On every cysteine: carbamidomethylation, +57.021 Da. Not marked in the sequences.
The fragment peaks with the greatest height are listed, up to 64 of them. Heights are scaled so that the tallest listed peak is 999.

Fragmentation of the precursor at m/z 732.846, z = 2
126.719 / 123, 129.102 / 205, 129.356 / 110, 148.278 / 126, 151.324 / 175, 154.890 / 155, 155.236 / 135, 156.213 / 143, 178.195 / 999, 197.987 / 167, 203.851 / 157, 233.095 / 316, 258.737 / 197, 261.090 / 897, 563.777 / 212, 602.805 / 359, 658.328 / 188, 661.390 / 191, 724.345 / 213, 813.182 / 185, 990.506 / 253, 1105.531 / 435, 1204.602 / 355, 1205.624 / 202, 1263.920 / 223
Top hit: MEVDEAEKKEEK - 90%
Mods: none
Calculated monoisotopic mass: 1463.6814 Da
Matched intensity: 45%
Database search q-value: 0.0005
Protein match: 26S proteasome non-ATPase regulatory subunit 1 (PSMD1, Q99460)
Protein positions: 854-865
Protein's organism: Homo sapiens
Assignments: 661.390 [y(5)], 990.506 [y(8) +EAE], 1105.531 [y(9) +D], 1204.602 [y(10) +V], 602.805 [y(10)++], 261.090 [b(2) +ME], 129.102 [y(1)-H2O], 233.095 [a(2)]

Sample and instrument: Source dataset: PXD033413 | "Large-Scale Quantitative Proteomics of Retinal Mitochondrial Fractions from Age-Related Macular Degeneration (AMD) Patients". Taxon: Homo sapiens. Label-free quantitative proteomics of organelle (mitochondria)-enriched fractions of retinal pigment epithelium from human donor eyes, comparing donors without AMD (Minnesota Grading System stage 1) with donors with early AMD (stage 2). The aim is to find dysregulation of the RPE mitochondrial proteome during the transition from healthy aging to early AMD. Conditions of this sample: material: retinal pigment epithelium, organelle-enriched fraction; clinical group: early AMD (Minnesota Grading System stage 2). Cleaved with trypsin. The mass spectrometer was Orbitrap Fusion Lumos.